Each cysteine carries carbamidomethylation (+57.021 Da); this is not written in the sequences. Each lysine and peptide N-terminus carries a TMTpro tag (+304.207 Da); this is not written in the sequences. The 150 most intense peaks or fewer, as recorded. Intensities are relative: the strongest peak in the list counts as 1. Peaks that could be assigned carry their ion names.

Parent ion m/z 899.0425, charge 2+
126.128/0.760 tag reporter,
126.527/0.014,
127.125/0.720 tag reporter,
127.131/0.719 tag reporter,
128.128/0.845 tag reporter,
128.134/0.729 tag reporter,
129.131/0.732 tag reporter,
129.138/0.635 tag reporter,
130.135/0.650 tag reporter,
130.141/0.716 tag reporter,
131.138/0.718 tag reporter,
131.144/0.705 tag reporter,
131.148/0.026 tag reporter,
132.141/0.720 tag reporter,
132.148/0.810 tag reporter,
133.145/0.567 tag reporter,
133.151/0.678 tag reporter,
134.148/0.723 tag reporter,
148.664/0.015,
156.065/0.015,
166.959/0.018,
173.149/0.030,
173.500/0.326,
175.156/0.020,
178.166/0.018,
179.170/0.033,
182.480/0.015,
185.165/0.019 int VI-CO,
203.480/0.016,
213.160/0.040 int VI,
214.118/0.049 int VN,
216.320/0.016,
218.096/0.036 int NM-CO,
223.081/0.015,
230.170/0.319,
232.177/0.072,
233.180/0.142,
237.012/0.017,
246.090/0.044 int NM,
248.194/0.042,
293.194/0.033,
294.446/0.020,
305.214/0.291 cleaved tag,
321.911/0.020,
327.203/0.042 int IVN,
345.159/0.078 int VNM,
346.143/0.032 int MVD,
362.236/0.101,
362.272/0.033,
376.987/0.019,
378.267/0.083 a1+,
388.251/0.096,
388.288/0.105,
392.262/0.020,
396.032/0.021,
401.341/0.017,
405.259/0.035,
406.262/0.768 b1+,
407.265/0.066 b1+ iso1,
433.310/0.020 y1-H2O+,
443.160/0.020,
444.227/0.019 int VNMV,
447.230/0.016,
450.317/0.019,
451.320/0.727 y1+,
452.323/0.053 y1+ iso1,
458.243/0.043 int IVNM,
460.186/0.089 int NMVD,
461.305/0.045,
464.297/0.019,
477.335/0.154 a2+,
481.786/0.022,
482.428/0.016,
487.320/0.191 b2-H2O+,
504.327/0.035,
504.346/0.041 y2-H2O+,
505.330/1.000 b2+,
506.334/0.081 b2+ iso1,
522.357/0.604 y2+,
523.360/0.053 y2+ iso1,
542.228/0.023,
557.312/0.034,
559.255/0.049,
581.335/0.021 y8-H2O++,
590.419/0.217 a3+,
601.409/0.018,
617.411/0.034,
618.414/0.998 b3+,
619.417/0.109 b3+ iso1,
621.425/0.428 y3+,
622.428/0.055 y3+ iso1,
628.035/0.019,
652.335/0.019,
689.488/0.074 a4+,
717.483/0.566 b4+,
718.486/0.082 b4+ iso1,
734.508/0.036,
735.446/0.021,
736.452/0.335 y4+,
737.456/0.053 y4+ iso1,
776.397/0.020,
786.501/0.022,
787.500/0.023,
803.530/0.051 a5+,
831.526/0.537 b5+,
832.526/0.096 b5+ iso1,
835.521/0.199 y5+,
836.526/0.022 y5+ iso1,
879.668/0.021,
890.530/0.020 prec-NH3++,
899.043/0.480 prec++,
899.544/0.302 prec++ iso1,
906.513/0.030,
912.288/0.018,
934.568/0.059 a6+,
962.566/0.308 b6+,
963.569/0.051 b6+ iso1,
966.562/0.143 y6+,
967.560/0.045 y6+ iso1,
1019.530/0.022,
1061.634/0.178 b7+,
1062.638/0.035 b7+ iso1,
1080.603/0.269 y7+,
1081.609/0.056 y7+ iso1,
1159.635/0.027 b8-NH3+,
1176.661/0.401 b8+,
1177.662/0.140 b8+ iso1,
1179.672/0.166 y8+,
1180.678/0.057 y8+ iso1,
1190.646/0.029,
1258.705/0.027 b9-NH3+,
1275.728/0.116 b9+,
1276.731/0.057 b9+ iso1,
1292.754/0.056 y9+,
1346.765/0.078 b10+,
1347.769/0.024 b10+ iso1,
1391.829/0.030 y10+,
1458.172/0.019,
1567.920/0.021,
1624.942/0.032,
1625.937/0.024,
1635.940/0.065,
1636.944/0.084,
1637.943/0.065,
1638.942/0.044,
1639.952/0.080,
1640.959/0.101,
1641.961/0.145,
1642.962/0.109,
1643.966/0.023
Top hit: TVIVNMVDVAK, very high
Chemical formula: C68[13C]14H143N15[15N]4O22S; Calculated mass: 1796.0727 Da; Precursor error: -1.2 ppm; Intensity explained: 88%; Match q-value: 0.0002

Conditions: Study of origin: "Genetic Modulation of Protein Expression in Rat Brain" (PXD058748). Material from Rattus norvegicus was analysed. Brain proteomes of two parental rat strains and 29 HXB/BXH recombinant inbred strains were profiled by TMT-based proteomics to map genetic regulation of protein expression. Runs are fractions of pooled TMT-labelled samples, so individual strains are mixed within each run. The proteins were cleaved with trypsin. The fragmentation method was HCD, and the measurements were made on Orbitrap Fusion.